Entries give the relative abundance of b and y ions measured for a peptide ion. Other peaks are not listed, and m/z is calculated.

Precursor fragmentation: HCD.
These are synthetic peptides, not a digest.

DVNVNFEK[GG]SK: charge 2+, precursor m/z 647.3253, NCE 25
147.113	0.05 y(1)
215.103	0.39 b(2)
234.145	0.17 y(2)
329.146	1.00 b(3)
428.214	0.31 b(4)
433.722	0.02 y(6)^2
476.283	0.14 y(3)
483.256	0.06 y(7)^2
540.278	0.58 y(8)^2
542.257	0.06 b(5)
589.812	0.05 y(9)^2
605.325	0.22 y(4)
689.325	0.06 b(6)
752.394	0.27 y(5)
818.368	0.02 b(7)
866.437	0.91 y(6)
965.505	0.24 y(7)
1060.506	0.02 b(8)
1079.548	0.27 y(8)
1147.538	0.01 b(9)

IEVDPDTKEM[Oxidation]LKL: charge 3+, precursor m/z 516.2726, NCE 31
132.102	0.04 y(1)
243.134	0.41 b(2)
260.197	0.09 y(2)
342.202	0.02 b(3)
373.281	0.01 y(3)
389.231	0.01 y(6)^2
439.754	0.14 y(7)^2
457.229	0.05 b(4)
497.268	0.03 y(8)^2
520.316	0.02 y(4)
545.794	1.00 y(9)^2
603.308	0.21 y(10)^2
649.359	0.04 y(5)
652.842	0.30 y(11)^2
669.309	0.01 b(6)
708.358	0.10 b(12)^2
717.363	0.27 y(12)^2
777.454	0.02 y(6)
878.502	0.05 y(7)
993.529	0.03 y(8)
1090.581	0.08 y(9)
1174.530	0.01 b(10)
1205.608	0.02 y(10)

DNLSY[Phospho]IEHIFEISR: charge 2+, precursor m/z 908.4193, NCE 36
175.119	0.17 y(1)
230.077	1.00 b(2)
262.151	0.22 y(2)
343.161	0.29 b(3)
375.235	0.25 y(3)
430.193	0.04 b(4)
451.248	0.08 y(7)^2
504.278	0.23 y(4)
651.346	0.67 y(5)
673.223	0.04 b(5)
693.826	0.10 y(10)^2
737.342	0.22 y(11)^2
764.430	0.49 y(6)
793.884	0.08 y(12)^2
901.489	0.67 y(7)
1030.532	0.70 y(8)
1052.408	0.09 b(8)
1143.616	0.47 y(9)
1386.645	0.17 y(10)
1473.677	0.18 y(11)

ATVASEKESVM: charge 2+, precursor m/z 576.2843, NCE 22
150.058	0.90 y(1)
173.092	0.28 b(2)
249.127	0.17 y(2)
272.160	0.17 b(3)
336.159	0.03 y(3)
343.198	0.30 b(4)
430.230	0.07 b(5)
452.225	0.13 b(9)^2
490.242	0.43 y(9)^2
501.759	0.12 b(10)^2
540.766	0.05 y(10)^2
559.272	0.07 b(6)
593.296	0.14 y(5)
687.367	0.02 b(7)
722.339	0.23 y(6)
809.371	0.98 y(7)
816.410	0.11 b(8)
880.408	1.00 y(8)
903.442	0.52 b(9)
979.477	0.42 y(9)
1002.510	0.84 b(10)

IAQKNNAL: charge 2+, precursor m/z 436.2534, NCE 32
132.102	1.00 y(1)
185.128	0.94 b(2)
203.139	0.18 y(2)
313.187	0.16 b(3)
317.182	0.07 y(3)
335.188	0.21 b(6)^2
555.325	0.15 b(5)
559.320	0.69 y(5)
669.368	0.92 b(6)
687.378	0.47 y(6)
758.416	0.86 y(7)

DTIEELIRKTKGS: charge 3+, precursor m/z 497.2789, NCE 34
106.050	0.06 y(1)
163.071	0.01 y(2)
217.082	0.22 b(2)
291.166	0.05 y(3)
338.709	0.01 y(6)^2
395.251	0.02 y(7)^2
451.793	0.09 y(8)^2
516.314	0.27 y(9)^2
520.309	0.02 y(5)
580.835	1.00 y(10)^2
637.377	0.76 y(11)^2
676.410	0.03 y(6)
687.901	0.02 y(12)^2
692.893	0.02 b(12)^2
789.494	0.02 y(7)
902.578	0.01 y(8)
1031.621	0.02 y(9)

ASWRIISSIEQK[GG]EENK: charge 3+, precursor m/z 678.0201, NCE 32
131.081	0.05 y(2)^2
147.113	0.16 y(1)
159.076	0.05 b(2)
261.156	0.33 y(2)
364.216	0.04 b(6)^2
381.193	0.03 y(5)^2
390.198	0.16 y(3)
407.732	0.03 b(7)^2
445.222	0.04 y(6)^2
451.248	0.05 b(8)^2
509.744	0.05 y(7)^2
519.241	0.34 y(4)
566.286	0.04 y(8)^2
614.341	0.26 b(5)
727.425	0.30 b(6)
757.410	0.05 b(12)^2
761.379	0.50 y(5)
814.457	0.22 b(7)
886.452	0.06 b(14)^2
889.437	0.34 y(6)
901.489	1.00 b(8)
937.492	0.07 y(14)^2
943.474	0.03 b(15)^2
1014.573	0.52 b(9)
1018.480	0.63 y(7)
1131.564	0.07 y(8)
1143.616	0.37 b(10)
1218.596	0.05 y(9)
1271.674	0.14 b(11)
1305.628	0.04 y(10)

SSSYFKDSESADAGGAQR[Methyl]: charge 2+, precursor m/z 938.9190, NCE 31
189.135	0.09 y(1)
425.167	0.10 b(4)
502.273	0.07 y(5)
572.235	0.06 b(5)
573.310	0.45 y(6)
653.305	0.39 y(13)^2
688.337	0.07 y(7)
700.330	0.06 b(6)
726.839	0.27 y(14)^2
759.374	0.06 y(8)
808.371	0.18 y(15)^2
815.357	0.19 b(7)
846.406	0.41 y(9)
851.887	0.21 y(16)^2
975.449	0.23 y(10)
1031.432	0.08 b(9)
1062.481	0.57 y(11)
1177.508	1.00 y(12)
1305.603	0.40 y(13)
1452.671	0.09 y(14)

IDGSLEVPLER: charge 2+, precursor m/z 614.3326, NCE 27
175.119	0.09 y(1)
229.118	0.17 b(2)
286.140	0.07 b(3)
304.162	0.02 y(2)
373.172	0.17 b(4)
417.246	0.03 y(3)
428.250	0.02 y(7)^2
486.256	0.08 b(5)
500.277	0.01 y(9)^2
514.298	1.00 y(4)
557.791	0.10 y(10)^2
613.367	0.51 y(5)
615.298	0.09 b(6)
714.367	0.11 b(7)
742.409	0.78 y(6)
855.493	0.32 y(7)
924.504	0.01 b(9)
942.525	0.19 y(8)
999.547	0.26 y(9)
1114.574	0.58 y(10)

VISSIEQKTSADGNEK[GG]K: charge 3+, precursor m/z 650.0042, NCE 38
147.113	0.37 y(1)
213.160	0.89 b(2)
389.251	0.80 y(2)
518.293	0.21 y(3)
596.302	0.21 y(10)^2
632.336	0.16 y(4)
660.331	0.10 y(11)^2
689.358	0.92 y(5)
715.860	0.16 b(14)^2
804.385	0.62 y(6)
824.910	0.13 y(14)^2
868.427	0.59 y(15)^2
875.422	0.38 y(7)
924.969	0.11 y(16)^2
962.454	0.87 y(8)
1063.501	1.00 y(9)
1191.596	0.54 y(10)
1448.698	0.13 y(12)

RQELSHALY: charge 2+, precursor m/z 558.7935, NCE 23
182.081	0.02 y(1)
295.165	0.07 y(2)
366.202	0.02 y(3)
376.196	0.21 b(6)^2
411.714	0.87 b(7)^2
468.257	1.00 b(8)^2
503.261	0.02 y(4)
527.294	0.02 b(4)
590.293	0.01 y(5)
614.326	0.03 b(5)
751.385	0.06 b(6)
822.422	0.06 b(7)